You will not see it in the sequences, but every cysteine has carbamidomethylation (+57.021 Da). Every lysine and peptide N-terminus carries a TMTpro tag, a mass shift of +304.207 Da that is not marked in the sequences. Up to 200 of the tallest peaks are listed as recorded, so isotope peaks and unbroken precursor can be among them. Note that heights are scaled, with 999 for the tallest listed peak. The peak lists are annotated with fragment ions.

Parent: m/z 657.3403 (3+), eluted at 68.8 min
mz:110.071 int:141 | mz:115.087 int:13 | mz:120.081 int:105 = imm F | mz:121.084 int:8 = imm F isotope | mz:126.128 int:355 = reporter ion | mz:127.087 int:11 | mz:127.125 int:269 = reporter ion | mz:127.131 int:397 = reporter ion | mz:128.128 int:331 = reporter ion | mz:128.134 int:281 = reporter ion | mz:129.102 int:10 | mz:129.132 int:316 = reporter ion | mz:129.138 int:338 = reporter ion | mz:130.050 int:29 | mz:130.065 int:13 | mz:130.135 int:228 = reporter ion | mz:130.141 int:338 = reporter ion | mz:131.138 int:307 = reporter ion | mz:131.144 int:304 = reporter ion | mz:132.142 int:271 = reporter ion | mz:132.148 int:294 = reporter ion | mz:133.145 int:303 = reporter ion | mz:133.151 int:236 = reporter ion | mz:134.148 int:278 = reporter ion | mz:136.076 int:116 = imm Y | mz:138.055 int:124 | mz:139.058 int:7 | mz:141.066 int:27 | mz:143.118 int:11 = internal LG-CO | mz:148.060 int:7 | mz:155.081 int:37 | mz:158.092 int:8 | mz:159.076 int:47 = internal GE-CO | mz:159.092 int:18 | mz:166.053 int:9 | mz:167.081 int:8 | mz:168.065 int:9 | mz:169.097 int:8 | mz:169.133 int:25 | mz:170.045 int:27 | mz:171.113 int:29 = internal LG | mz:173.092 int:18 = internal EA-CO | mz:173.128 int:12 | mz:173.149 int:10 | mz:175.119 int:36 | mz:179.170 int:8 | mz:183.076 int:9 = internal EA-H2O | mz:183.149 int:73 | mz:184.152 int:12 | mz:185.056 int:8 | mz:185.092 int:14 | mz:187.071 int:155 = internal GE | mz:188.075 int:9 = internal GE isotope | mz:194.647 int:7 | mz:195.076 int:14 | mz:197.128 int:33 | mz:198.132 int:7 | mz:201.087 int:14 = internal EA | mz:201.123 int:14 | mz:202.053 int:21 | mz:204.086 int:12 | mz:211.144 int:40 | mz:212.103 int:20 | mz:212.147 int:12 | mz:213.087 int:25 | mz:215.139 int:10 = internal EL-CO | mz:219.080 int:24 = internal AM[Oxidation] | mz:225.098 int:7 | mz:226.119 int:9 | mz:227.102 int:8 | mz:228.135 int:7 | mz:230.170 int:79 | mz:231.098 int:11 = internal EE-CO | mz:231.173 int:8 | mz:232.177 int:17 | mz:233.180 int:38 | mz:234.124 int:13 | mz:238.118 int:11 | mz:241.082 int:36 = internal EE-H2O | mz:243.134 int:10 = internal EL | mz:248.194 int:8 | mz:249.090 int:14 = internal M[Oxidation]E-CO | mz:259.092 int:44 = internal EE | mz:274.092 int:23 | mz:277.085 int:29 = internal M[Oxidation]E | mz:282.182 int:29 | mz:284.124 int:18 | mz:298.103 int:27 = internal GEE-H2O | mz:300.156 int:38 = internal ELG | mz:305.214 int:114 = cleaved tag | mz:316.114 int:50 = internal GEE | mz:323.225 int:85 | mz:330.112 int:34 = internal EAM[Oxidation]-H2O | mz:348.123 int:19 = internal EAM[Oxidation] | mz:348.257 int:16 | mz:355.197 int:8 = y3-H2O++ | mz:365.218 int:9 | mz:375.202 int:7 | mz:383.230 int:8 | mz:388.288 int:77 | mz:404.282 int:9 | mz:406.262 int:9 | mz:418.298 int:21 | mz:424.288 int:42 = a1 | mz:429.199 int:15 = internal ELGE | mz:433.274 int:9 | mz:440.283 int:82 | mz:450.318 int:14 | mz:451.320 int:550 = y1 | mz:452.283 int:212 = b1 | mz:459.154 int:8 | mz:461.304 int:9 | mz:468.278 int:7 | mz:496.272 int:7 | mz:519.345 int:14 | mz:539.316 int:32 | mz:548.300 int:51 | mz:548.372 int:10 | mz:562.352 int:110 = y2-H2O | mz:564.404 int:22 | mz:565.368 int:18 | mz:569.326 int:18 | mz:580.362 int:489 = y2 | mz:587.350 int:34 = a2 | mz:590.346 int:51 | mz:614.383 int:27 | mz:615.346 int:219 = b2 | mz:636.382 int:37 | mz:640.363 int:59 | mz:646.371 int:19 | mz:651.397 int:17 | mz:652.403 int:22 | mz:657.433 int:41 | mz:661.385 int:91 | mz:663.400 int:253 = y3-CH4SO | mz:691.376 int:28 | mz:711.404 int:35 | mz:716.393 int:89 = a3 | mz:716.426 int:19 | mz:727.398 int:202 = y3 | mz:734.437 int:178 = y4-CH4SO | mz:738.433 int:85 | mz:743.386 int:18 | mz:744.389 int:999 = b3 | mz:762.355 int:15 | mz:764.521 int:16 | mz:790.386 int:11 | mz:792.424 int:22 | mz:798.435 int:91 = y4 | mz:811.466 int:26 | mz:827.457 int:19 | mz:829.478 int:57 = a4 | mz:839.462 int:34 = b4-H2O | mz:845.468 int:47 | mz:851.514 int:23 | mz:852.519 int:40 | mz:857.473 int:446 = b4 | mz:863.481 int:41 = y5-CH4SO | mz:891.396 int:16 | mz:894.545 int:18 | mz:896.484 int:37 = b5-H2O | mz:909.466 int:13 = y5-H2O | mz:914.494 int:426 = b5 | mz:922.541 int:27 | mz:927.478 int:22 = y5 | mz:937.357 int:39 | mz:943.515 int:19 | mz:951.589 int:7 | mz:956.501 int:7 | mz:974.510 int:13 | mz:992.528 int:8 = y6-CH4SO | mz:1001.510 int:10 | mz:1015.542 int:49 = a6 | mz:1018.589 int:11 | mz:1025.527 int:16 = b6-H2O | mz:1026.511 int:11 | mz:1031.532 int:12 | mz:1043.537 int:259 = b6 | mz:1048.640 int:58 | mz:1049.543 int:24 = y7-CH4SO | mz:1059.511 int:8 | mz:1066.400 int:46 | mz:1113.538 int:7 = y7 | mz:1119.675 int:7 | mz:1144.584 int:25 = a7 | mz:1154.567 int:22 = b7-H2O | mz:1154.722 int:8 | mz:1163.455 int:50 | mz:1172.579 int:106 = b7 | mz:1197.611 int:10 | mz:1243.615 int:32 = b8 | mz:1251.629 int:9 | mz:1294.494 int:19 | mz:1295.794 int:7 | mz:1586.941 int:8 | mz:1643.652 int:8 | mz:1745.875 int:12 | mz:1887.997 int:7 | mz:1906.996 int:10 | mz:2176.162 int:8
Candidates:
- FYELGEEAM[Oxidation]EK - secure
PTMs: oxidation on M9
Precursor error: -0.5 ppm
Matched intensity: 79%
Cleavages seen: 10 of 10
Protein match: Potassium voltage-gated channel subfamily A member 1 (Kcna1, P10499)
Position in protein: 119-129
Protein's organism: Rattus norvegicus
Observed mass: 1968.999 Da
Residues the ladder does not order: none

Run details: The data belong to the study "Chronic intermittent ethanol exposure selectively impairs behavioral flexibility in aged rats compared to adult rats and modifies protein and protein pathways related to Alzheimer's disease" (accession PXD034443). Derived from Rattus norvegicus. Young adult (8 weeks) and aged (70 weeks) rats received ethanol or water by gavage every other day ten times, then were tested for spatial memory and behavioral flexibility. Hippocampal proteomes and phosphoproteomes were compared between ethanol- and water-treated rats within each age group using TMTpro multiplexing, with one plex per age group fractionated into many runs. The digest was prepared with trypsin. Instrument: Q Exactive HF.